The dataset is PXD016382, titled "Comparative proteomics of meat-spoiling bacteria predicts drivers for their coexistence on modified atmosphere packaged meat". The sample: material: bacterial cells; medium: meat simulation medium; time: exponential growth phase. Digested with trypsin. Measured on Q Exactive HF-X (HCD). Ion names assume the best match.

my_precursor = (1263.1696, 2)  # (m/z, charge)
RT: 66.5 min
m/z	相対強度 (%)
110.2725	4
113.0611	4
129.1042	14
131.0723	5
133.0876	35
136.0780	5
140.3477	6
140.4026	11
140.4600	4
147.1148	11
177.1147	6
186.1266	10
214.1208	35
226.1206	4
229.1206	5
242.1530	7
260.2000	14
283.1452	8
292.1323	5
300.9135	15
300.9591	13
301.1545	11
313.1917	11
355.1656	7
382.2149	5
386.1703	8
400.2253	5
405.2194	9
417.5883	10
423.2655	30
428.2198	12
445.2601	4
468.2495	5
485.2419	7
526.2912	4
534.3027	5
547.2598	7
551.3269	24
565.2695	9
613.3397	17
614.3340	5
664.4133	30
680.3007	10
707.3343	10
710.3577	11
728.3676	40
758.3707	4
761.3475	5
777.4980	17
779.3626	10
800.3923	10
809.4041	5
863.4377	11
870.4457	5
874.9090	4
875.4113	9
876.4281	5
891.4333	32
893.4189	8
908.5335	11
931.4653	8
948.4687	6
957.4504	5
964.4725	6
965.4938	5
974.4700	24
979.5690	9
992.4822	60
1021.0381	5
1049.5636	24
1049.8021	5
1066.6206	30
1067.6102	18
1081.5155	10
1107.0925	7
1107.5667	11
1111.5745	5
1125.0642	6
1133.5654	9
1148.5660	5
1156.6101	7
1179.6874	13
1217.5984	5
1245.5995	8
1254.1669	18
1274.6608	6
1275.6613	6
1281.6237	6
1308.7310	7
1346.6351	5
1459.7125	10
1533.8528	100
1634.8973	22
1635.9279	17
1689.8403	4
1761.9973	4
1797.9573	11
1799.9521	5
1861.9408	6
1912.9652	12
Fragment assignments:
  147.1148 y1
  260.2000 y2
  423.2655 y3
  551.3269 y4
  664.4133 y5
  777.4980 y6
  908.5335 y7
  979.5690 y8
  1066.6206 y9
  1179.6874 y10
  1308.7310 y11
  1533.8528 y13
  1634.8973 y14
  1797.9573 y15
  1912.9652 y16
  1021.0381 y17++
  1049.5636 y18++
  1107.0925 y19++
  1156.6101 y20++
  214.1208 b2
  313.1917 b3
  428.2198 b4
  485.2419 b5
  613.3397 b6
  728.3676 b7
  891.4333 b8
  992.4822 b9
  1217.5984 b11
  1346.6351 b12
  1459.7125 b13
  809.4041 b15++
  874.9090 b16++
  1861.9408 b17
  931.4653 b17++
  1133.5654 b20++
  129.1042 y1-H2O
  534.3027 y4-NH3
  710.3577 b7-H2O
  974.4700 b9-H2O
  800.3923 b15-H2O++
  1125.0642 b20-NH3++
  186.1266 a2
  400.2253 a4
  863.4377 a8
  1254.1669 p-H2O++
  226.1206 int. PQ
  242.1530 int. LQ
  292.1323 int. QY
  301.1545 int. DGK
  355.1656 int. PQE
  386.1703 int. NVDG
  405.2194 int. LQY
  468.2495 int. PQEI
  136.0780 immonium Y
What it could be:
* VNVDGKDYTPQEISAMILQYIK (very high, 99%)
PTMs: none; Theoretical neutral mass: 2524.2883 Da; Mass error: +14.4 ppm; Intensity explained: 70%; Bonds covered: 19 of 21; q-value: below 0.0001; Measured neutral mass: 2524.325 Da; Residues whose order the peaks leave open: V1-N2, P10-Q11